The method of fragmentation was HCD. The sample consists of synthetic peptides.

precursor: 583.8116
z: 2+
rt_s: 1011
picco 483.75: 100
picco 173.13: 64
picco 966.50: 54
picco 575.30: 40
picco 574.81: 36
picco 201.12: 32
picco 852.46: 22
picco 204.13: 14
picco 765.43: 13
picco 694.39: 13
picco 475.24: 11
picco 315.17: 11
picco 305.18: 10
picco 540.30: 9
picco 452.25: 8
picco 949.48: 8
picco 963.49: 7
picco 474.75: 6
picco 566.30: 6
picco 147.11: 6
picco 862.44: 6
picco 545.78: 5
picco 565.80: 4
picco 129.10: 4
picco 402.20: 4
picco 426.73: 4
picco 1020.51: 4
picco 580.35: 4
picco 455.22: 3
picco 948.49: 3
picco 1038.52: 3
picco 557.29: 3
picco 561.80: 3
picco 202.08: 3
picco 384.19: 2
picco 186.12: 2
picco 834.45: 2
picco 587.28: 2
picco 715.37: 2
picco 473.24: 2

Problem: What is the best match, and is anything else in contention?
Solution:
  SINSANKFTGK: 0.99

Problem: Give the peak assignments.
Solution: y1-18 (129.10); y1 (147.11); a2 (173.13); y2-18 (186.12); b2 (201.12); NS internal (202.08); y2 (204.13); y3 (305.18); b3 (315.17); b4-18 (384.19); b4 (402.20); y8^2 (426.73); y4 (452.25); b5-18 (455.22); b5 (473.24); y9-18^2 (474.75); y9-17^2 (475.24); y9^2 (483.75); y10^2 (540.30); precursor-18^2 (574.81); precursor-17^2 (575.30); y5 (580.35); b6 (587.28); y6 (694.39); b7 (715.37); y7 (765.43); y8-18 (834.45); y8 (852.46); b8 (862.44); y9-18 (948.49); y9-17 (949.48); b9 (963.49); y9 (966.50); b10 (1020.51)

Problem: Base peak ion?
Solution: The ion observed at m/z 483.75 is y9^2. It represents the last 9 residues (NSANKFTGK), charge 2+.

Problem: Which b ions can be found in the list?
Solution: b2, b3, b4, b5, b6, b7, b8, b9 and b10.

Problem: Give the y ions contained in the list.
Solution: y1, y2, y3, y4, y5, y6, y7, y8, y9 and y10.

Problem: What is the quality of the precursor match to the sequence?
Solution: We calculate m/z 583.8118, so the error is -0.4 ppm.